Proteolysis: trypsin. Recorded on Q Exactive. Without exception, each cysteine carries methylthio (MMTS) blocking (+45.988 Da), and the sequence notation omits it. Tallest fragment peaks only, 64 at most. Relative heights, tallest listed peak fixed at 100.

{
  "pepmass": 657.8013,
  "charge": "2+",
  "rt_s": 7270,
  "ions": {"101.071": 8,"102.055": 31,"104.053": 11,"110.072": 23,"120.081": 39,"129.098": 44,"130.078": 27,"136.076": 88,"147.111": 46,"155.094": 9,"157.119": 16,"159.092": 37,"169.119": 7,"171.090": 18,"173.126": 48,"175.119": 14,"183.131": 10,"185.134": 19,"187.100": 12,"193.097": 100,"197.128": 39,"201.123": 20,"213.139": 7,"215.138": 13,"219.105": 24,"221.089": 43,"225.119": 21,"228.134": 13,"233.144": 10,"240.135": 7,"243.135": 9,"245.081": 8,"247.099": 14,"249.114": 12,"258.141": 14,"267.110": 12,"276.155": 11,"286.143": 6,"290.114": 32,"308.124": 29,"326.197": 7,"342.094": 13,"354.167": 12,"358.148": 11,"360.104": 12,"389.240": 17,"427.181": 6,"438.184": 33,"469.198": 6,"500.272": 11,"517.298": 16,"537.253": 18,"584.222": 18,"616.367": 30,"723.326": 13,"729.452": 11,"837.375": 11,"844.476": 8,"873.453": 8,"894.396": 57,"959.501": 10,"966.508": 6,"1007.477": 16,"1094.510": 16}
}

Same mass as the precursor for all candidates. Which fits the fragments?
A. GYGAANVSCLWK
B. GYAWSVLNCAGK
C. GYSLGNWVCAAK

C = GYSLGNWVCAAK. Matched b and y ions stand at 3 for A, 3 for B and 10 for C.

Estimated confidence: near certain
Interpreted peaks: immonium Y (136.076), y1 (147.111), immonium W (159.092), a2 (193.097), y2-NH3 (201.123), b2 (221.089), b3-H2O (290.114), b3 (308.124), int(GNW) (358.148), y4 (438.184), y5 (537.253), y6 (723.326), y7 (837.375), y8 (894.396), y9 (1007.477), y10 (1094.510)